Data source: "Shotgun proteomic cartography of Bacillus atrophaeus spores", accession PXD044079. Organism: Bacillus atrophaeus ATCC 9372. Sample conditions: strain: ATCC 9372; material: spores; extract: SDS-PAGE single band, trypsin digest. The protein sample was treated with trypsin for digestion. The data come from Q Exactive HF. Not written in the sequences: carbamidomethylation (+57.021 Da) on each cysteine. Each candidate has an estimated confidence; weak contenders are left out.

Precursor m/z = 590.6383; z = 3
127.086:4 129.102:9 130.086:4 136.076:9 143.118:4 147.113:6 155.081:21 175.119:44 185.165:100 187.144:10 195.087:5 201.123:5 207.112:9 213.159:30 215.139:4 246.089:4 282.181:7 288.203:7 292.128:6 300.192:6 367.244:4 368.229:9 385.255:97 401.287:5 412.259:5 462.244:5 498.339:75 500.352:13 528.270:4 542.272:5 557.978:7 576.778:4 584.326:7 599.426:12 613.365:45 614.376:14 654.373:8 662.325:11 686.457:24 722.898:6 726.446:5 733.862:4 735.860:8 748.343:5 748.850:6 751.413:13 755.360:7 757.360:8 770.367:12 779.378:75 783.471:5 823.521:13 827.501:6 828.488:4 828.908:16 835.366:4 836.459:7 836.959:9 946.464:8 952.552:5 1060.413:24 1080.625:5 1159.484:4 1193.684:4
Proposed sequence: IVSFGASSGDTIDIPLR + a sodium ion in place of a proton (+21.982 Da) (site open) (probable, 90%)
Protein's organism: Bacillus atrophaeus
Explained peaks: 175.12 (y1), 185.17 (a2), 187.14 (int(TI-CO)), 213.16 (b2), 215.14 (int(TI)), 282.18 (b3-H2O), 288.20 (y2), 292.13 (int(SFG)), 300.19 (b3), 367.24 (y3-H2O), 368.23 (y3-NH3), 385.26 (y3), 498.34 (y4), 613.37 (y5), 662.33 (y13++), 726.45 (y6), 735.86 (y14++), 770.37 (y15-H2O++), 779.38 (y15++), 827.50 (y7), 828.91 (y16++)